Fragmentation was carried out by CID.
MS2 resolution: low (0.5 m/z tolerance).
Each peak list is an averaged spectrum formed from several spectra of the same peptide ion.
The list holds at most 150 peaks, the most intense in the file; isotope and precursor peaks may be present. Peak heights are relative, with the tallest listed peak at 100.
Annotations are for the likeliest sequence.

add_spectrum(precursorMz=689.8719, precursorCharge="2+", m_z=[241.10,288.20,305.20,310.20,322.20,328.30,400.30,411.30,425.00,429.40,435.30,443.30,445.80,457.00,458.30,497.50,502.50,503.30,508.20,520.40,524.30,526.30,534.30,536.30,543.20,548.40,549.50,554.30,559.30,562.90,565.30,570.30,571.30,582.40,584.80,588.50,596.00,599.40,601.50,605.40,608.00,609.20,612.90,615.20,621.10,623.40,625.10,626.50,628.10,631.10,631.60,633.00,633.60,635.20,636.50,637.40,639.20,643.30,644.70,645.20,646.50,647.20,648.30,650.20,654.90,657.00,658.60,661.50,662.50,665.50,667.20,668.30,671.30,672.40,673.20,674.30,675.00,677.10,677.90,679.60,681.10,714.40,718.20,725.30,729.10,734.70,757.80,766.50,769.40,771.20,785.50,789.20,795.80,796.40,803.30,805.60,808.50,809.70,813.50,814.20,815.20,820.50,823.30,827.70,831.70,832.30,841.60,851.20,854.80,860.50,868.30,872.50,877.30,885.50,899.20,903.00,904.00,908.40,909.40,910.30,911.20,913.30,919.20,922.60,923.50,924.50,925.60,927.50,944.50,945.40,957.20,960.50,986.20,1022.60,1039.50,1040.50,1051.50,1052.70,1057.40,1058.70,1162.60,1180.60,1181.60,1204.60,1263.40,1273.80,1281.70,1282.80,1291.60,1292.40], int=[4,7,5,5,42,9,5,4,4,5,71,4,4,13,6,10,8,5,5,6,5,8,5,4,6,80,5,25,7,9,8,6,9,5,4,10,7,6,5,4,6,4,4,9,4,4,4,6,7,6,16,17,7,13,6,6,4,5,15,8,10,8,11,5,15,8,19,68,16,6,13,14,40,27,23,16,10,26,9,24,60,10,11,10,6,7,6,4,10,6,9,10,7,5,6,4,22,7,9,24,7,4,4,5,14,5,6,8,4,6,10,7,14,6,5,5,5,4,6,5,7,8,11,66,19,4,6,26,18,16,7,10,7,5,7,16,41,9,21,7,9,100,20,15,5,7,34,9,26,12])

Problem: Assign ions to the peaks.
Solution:
  305.20 y2-NH3
  310.20 b3-H2O
  322.20 y2
  328.30 b3
  435.30 y3
  548.40 y4
  549.50 y4 13C
  554.30 b5-NH3
  571.30 b5
  661.50 y5
  662.50 y5 13C
  681.10 p-H2O^2
  718.20 b6
  808.50 y6
  922.60 y7
  923.50 y7 13C
  927.50 b8-NH3
  944.50 b8
  1039.50 b9-H2O
  1040.50 b9-NH3
  1051.50 y8
  1052.70 y8 13C
  1162.60 y9-H2O
  1180.60 y9
  1181.60 y9 13C
  1204.60 b10
  1281.70 y10
  1282.80 y10 13C

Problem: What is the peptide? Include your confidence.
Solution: PTEENFLLLFR
Match confidence: 99%